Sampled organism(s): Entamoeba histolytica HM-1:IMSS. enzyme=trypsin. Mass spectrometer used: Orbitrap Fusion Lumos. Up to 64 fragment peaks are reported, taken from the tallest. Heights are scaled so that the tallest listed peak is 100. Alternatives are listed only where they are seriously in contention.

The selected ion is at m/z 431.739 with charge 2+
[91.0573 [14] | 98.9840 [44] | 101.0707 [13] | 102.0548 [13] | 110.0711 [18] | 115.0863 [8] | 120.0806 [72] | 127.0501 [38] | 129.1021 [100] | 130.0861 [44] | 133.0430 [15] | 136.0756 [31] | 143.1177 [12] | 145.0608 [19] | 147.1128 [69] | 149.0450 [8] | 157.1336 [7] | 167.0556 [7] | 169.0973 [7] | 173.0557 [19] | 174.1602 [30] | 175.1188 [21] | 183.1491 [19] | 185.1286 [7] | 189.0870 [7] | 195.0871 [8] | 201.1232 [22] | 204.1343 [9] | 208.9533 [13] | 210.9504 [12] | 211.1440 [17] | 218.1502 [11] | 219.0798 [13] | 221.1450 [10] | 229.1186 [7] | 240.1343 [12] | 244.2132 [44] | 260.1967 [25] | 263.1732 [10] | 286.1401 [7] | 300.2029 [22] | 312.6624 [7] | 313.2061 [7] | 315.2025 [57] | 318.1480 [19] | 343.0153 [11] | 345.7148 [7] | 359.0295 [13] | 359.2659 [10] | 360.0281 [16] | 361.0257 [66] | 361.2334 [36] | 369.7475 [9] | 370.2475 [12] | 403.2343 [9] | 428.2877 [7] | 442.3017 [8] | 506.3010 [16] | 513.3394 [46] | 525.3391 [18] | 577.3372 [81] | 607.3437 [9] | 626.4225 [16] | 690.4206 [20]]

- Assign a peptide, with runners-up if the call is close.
  GDIAM[Oxidation]VIK (confidence 99%)

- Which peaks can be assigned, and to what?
  y1-H2O at 129.1021 | y1-NH3 at 130.0861 | a2 at 145.0608 | y1 at 147.1128 | b2 at 173.0557 | y2 at 260.1967 | b3 at 286.1401 | int AM[Oxidation]V at 318.1480 | y6^2+ at 345.7148 | y3 at 359.2659 | y4-CH4SO at 442.3017 | y4 at 506.3010 | y5-CH4SO at 513.3394 | y5 at 577.3372 | y6-CH4SO at 626.4225 | y6 at 690.4206

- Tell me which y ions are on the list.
  y1, y2, y3, y4, y5 and y6.

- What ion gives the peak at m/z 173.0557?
  Assignment for m/z 173.0557: b2, i.e. the first 2 residues (GD), charge 1+.

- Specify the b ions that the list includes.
  b2 and b3.